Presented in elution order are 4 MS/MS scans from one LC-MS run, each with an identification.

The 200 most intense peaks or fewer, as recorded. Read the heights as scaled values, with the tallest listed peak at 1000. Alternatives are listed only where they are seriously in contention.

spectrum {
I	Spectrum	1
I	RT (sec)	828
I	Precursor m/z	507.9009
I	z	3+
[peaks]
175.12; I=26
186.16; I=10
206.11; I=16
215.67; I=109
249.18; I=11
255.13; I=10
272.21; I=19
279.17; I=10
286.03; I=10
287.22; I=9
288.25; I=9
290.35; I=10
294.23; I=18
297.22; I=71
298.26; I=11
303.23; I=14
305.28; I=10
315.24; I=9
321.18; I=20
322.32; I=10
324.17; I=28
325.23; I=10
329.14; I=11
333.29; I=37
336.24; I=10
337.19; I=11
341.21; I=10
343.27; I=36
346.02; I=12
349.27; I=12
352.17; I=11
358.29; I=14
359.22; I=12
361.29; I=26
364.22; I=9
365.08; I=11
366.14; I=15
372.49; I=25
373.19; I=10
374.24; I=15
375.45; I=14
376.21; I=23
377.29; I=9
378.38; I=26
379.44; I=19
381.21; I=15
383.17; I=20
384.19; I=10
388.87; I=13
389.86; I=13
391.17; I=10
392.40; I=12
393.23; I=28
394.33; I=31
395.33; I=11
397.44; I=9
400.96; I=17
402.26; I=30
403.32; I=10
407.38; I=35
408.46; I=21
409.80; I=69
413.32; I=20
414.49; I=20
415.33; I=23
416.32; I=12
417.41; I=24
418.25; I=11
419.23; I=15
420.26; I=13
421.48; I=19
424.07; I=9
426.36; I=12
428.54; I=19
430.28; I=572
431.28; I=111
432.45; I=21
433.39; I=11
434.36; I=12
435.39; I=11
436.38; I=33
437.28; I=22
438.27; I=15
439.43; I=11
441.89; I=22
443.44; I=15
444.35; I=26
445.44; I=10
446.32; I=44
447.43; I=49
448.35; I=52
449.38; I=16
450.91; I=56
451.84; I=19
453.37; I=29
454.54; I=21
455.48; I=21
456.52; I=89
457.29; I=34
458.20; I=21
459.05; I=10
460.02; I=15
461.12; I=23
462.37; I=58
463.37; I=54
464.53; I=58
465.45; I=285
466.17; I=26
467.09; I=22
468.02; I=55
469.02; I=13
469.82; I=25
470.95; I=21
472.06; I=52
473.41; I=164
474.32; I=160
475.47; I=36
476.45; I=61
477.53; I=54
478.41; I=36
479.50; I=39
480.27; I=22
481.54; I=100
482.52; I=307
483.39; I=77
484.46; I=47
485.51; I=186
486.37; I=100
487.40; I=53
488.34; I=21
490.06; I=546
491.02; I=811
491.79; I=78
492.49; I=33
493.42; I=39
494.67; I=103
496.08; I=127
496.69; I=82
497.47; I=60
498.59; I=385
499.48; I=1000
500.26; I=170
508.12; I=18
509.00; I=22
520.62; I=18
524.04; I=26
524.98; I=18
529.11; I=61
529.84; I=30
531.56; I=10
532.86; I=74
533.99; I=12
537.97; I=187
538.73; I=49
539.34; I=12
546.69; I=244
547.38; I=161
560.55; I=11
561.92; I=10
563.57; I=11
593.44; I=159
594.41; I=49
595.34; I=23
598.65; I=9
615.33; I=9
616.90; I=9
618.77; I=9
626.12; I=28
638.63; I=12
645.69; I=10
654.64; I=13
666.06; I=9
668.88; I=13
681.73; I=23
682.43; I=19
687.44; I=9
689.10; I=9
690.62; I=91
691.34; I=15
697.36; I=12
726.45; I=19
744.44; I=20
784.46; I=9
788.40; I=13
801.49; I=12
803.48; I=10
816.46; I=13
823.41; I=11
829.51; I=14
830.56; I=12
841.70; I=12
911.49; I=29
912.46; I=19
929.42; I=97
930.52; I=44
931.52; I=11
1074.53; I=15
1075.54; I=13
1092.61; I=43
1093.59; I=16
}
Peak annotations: y(1) 175.12, y(4)(2+) 215.67, y(3) 333.29, y(4) 430.28, y(4) M+1 431.28, b(9)-H2O(2+) 456.52, b(9)(2+) 465.45, b(10)-H2O(2+) 537.97, b(10)(2+) 546.69, y(5) 593.44, y(5) M+1 594.41, y(12)(2+) 690.62, b(7) 744.44, b(9) 929.42, b(9) M+1 930.52, b(10) 1092.61, b(10) M+1 1093.59
Best hit: AAEKNDDGQYPGTR, 0.99
Theoretical neutral mass: 1520.6855 Da
Neutral mass: 1520.681 Da

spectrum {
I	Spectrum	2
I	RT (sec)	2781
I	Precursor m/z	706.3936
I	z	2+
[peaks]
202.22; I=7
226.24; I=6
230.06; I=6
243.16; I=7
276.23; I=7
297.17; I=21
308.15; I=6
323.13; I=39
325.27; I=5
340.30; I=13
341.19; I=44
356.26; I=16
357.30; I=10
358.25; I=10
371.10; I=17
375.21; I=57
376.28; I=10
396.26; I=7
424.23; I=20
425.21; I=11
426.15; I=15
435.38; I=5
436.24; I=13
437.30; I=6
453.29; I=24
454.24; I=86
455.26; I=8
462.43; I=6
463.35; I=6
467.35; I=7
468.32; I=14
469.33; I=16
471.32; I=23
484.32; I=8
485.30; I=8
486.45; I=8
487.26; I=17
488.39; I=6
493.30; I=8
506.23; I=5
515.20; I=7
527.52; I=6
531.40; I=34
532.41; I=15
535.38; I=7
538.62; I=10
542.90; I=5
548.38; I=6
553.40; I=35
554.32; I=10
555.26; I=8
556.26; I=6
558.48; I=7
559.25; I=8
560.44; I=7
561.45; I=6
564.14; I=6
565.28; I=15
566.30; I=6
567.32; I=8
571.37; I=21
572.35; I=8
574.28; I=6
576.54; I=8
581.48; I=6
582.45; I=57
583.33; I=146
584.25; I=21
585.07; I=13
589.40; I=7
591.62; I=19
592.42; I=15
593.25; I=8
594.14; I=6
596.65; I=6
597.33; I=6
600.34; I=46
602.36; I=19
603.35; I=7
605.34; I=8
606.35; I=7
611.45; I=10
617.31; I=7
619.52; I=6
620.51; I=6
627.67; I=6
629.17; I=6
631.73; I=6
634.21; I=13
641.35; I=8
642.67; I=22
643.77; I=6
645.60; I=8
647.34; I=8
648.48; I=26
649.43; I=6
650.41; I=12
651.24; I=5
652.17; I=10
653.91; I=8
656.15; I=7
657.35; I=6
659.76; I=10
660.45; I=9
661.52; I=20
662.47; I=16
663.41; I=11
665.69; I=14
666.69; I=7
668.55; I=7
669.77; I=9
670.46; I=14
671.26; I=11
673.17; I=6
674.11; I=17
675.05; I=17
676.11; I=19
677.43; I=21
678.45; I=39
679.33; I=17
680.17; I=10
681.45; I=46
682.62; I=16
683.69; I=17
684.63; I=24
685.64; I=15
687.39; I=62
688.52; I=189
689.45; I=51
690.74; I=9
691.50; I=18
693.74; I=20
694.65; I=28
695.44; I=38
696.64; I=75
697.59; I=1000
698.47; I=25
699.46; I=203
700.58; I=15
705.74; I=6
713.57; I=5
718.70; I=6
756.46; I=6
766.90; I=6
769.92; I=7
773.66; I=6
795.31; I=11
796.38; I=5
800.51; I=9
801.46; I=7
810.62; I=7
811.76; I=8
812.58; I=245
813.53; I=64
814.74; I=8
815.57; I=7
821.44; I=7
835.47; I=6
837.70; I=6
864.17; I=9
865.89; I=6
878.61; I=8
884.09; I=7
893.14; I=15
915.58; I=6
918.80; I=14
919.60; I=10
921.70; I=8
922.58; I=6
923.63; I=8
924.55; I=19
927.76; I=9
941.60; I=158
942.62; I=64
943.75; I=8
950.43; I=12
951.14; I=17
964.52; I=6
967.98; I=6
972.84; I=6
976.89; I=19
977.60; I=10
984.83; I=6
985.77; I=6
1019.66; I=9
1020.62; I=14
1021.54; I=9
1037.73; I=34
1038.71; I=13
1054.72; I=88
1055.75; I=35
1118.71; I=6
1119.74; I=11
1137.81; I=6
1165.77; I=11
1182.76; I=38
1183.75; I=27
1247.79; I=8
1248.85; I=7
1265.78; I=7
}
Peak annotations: b(3)-NH3 341.19, y(3) 375.21, y(3) M+1 376.28, b(4)-H2O 453.29, b(4)-NH3 454.24, b(4)-NH3 M+1 455.26, b(4) 471.32, y(5) 531.40, y(5) M+1 532.41, b(5)-H2O 582.45, b(5)-NH3 583.33, b(5)-NH3 M+1 584.25, b(5) 600.34, y(12)(2+) 642.67, y(7)-H2O 681.45, y(7)-H2O M+1 682.62, b(6)-H2O 695.44, parent-H2O(2+) 697.59, y(7) 699.46, y(7) M+1 700.58, y(8) 812.58, y(8) M+1 813.53, y(9) 941.60, y(9) M+1 942.62, y(10) 1054.72, y(10) M+1 1055.75, y(11) 1182.76, y(11) M+1 1183.75
Best hit: QTQLELPAGVVEK, 0.99
Theoretical neutral mass: 1410.7718 Da
Neutral mass: 1410.773 Da

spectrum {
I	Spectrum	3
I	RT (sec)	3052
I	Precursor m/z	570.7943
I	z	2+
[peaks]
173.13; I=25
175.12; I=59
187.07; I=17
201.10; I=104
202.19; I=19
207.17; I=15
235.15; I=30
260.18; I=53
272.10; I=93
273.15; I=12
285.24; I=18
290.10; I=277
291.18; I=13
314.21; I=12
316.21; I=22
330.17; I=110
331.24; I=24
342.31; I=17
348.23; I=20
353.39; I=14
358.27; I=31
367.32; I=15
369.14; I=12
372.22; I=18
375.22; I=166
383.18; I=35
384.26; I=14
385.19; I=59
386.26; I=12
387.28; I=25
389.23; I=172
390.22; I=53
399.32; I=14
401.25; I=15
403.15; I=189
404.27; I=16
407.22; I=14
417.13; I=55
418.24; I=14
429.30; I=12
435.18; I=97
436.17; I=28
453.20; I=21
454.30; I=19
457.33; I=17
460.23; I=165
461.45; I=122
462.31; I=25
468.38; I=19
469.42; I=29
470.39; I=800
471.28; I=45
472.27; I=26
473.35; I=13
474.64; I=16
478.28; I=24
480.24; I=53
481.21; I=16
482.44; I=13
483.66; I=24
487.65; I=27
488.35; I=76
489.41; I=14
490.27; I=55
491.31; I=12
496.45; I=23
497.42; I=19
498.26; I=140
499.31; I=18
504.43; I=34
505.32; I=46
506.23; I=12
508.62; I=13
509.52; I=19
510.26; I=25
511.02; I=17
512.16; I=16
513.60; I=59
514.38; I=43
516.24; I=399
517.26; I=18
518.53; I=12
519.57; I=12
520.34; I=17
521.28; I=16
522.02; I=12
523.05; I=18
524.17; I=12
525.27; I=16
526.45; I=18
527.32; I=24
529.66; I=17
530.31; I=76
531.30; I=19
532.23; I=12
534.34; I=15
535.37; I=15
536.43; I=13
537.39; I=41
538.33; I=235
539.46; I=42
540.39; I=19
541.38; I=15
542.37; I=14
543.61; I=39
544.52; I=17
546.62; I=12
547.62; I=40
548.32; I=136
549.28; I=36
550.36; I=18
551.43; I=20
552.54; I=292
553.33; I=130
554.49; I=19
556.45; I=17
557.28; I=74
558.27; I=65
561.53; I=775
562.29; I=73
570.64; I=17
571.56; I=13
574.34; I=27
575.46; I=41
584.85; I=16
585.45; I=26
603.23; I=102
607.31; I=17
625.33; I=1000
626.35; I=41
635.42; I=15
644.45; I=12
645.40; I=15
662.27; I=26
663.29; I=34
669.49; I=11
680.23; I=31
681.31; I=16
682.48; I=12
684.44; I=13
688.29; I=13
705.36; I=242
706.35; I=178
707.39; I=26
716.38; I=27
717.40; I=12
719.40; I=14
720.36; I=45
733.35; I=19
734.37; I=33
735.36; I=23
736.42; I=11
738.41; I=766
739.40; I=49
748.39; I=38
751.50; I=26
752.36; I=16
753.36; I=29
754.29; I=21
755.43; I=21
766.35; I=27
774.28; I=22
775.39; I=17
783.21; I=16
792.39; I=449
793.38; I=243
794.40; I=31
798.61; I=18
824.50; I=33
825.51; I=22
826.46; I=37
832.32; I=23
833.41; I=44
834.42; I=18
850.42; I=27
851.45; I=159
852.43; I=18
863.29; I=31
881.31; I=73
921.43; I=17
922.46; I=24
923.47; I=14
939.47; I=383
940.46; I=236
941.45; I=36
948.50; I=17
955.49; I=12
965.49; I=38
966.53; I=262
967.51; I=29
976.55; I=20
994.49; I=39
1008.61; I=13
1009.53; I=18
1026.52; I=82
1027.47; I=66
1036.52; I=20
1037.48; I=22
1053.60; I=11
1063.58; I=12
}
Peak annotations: b(2) 175.12, y(2) 260.18, b(3)-H2O 272.10, b(3) 290.10, y(3) 375.22, b(4)-H2O 385.19, b(4)-H2O M+1 386.26, b(4) 403.15, b(4) M+1 404.27, b(5)-H2O 498.26, b(5)-H2O M+1 499.31, b(5) 516.24, b(5) M+1 517.26, y(4) 538.33, y(4) M+1 539.46, parent-H2O(2+) 561.53, b(6) 603.23, y(5) 625.33, y(5) M+1 626.35, y(6)-H2O 720.36, y(6) 738.41, y(6) M+1 739.40, b(7)-H2O 748.39, b(7) 766.35, y(7) 851.45, y(7) M+1 852.43, b(8) 881.31, y(8) 966.53, y(8) M+1 967.51, b(9)-H2O 976.55, b(9) 994.49
Best hit: SSDLLSYDLK, 0.99
Theoretical neutral mass: 1139.5710 Da
Neutral mass: 1139.574 Da

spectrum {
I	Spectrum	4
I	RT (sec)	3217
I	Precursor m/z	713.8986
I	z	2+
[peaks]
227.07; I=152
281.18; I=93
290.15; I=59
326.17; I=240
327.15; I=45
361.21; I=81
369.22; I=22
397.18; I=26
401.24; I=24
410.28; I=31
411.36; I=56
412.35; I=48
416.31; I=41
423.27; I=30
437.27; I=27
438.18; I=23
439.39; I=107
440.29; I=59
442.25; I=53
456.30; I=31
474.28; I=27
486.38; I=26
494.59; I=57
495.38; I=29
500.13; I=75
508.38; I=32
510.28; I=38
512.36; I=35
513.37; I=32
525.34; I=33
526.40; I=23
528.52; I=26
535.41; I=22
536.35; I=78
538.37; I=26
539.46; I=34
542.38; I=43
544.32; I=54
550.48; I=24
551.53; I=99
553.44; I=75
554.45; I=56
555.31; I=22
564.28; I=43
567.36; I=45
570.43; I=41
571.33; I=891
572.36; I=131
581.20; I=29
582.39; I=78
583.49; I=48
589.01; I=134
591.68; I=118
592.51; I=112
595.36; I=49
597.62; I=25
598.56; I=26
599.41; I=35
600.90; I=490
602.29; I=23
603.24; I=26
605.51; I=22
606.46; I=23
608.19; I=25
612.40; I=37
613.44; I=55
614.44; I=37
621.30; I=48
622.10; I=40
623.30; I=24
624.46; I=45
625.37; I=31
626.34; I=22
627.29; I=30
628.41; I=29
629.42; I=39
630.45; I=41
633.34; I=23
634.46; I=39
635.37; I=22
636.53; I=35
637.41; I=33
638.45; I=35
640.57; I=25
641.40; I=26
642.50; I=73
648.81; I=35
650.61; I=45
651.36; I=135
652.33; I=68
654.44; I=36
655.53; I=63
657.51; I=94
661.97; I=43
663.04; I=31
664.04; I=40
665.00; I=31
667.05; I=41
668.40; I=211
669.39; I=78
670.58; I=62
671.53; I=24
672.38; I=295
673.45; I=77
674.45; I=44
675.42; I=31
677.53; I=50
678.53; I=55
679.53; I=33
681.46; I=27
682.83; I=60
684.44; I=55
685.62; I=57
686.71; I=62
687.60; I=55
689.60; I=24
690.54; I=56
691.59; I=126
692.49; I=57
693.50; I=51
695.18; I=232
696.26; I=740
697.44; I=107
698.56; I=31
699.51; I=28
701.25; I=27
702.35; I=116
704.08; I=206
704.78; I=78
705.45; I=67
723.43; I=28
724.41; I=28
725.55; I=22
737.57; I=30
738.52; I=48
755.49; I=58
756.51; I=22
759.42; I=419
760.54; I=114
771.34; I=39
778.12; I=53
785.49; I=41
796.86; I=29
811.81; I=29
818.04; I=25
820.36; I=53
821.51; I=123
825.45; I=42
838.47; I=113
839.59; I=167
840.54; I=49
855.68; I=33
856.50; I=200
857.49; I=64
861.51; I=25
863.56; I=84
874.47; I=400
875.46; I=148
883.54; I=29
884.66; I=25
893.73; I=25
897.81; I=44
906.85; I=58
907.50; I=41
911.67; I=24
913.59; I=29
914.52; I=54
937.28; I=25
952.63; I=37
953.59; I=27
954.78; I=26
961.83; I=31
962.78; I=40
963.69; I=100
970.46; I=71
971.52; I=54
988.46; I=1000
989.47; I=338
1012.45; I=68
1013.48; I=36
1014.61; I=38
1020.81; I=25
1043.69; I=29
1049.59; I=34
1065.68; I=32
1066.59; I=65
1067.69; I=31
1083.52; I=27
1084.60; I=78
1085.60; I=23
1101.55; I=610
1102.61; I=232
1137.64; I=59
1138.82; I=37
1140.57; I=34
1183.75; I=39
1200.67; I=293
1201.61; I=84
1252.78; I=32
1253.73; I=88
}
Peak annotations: b(2) 227.07, y(2) 290.15, b(3) 326.17, y(3) 361.21, a(4) 411.36, b(4) 439.39, y(4) 474.28, a(5) 525.34, b(5)-H2O 535.41, b(5)-NH3 536.35, y(10)(2+) 551.53, y(5) 571.33, y(5) M+1 572.36, y(11)(2+) 600.90, b(6)-NH3 651.36, b(6)-NH3 M+1 652.33, y(12)(2+) 657.51, b(6) 668.40, b(6) M+1 669.39, y(6) 672.38, y(6) M+1 673.45, b(7) 755.49, b(7) M+1 756.51, y(7) 759.42, y(7) M+1 760.54, b(8)-H2O 838.47, b(8) 856.50, y(8) 874.47, y(8) M+1 875.46, y(9)-H2O 970.46, y(9) 988.46, y(9) M+1 989.47, b(10)-NH3 1049.59, b(10) 1066.59, b(10) M+1 1067.69, y(10)-H2O 1083.52, y(10) 1101.55, y(10) M+1 1102.61, b(11) 1137.64, b(11) M+1 1138.82, y(11) 1200.67, y(11) M+1 1201.61, b(12) 1252.78
Best hit: LLVLNDSTPLADR, 0.99
Theoretical neutral mass: 1425.7827 Da
Neutral mass: 1425.783 Da

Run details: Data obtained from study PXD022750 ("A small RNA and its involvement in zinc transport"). This sample is of Haloferax volcanii origin. Sample details: strain: H66; genotype: wild type; material: cells; extract: cytosolic fraction; medium: Hv-Ca medium with uracil; time: exponential phase (OD650 0.6-0.74). Proteolysis was carried out with trypsin. Spectra were recorded on LTQ Orbitrap Velos using CID fragmentation. Expect fragment mass errors of up to 0.5 m/z.